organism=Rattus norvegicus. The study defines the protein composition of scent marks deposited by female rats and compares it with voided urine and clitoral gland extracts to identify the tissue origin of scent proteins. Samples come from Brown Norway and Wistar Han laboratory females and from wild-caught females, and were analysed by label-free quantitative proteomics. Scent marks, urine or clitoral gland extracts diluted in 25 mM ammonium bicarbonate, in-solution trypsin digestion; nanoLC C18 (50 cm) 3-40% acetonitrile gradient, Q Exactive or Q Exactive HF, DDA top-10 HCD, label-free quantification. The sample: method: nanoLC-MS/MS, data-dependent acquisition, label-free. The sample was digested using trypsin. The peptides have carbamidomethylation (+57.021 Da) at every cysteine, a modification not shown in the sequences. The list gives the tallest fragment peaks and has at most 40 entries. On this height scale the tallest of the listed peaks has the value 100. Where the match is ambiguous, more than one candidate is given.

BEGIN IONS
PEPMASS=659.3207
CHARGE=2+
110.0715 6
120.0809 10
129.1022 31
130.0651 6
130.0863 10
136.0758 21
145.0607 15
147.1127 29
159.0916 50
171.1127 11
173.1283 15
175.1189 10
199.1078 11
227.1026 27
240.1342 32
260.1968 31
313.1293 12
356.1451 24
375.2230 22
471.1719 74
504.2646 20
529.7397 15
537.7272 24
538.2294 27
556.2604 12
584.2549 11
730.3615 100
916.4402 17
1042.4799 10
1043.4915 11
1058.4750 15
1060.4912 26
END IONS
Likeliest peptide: GSIGSWPEEDLK - high
Elemental formula: C58H88N14O21; Precursor error: +1.5 ppm; Cleavages seen: 8 of 11; Taxon: Rattus norvegicus
Peak annotations:
ion	m/z
y6	730.3615
internal-PEED	471.1719
immonium W	159.0916
b3-H2O	240.1342
y1-H2O	129.1022
y2	260.1968
y1	147.1127
internal-PE	227.1026
y9	1060.4912
internal-PEE	356.1451
y3	375.2230
y4	504.2646
y7	916.4402
b2	145.0607
internal-PE-CO	199.1078
y9-H2O isotope	1043.4915
internal-IG	171.1127
internal-PEEDL	584.2549
y1-NH3	130.0863
y9-H2O	1042.4799